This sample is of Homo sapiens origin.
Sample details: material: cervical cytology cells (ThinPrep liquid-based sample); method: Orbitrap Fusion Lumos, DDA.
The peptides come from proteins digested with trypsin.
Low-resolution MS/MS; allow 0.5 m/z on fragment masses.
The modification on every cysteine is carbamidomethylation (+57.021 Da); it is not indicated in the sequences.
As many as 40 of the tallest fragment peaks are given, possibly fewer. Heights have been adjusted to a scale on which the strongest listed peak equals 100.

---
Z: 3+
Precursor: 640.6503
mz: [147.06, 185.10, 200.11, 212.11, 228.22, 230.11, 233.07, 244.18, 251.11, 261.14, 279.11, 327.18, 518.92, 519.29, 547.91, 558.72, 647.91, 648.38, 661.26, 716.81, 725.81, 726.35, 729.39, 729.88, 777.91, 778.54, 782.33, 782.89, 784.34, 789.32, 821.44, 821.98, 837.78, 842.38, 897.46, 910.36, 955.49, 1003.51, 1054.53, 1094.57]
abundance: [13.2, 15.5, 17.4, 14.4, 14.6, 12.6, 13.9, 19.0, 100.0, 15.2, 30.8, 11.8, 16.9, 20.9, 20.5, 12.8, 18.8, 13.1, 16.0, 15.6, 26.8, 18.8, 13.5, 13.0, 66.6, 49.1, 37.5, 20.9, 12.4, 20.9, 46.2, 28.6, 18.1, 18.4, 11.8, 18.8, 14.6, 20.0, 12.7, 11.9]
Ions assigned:
147.06	y1
244.18	y2-H2O
251.11	a2
261.14	b2-H2O
279.11	b2
519.29	y12+++
647.91	y10++
729.39	y11++
777.91	y12++
789.32	y6 or b6
821.44	y13++
1003.51	y8
Proposed sequence: DYSPYYKTIEELRDK
Confidence in the match: 99%
Calculated mass: 1918.9313 Da
Precursor mass error: -1.1 ppm
Backbone bonds with an ion: 6 of 14
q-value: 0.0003
Protein match: Keratin, type I cytoskeletal 13 (KRT13, P13646)
Position in protein: 151-165
Neutral mass: 1918.929 Da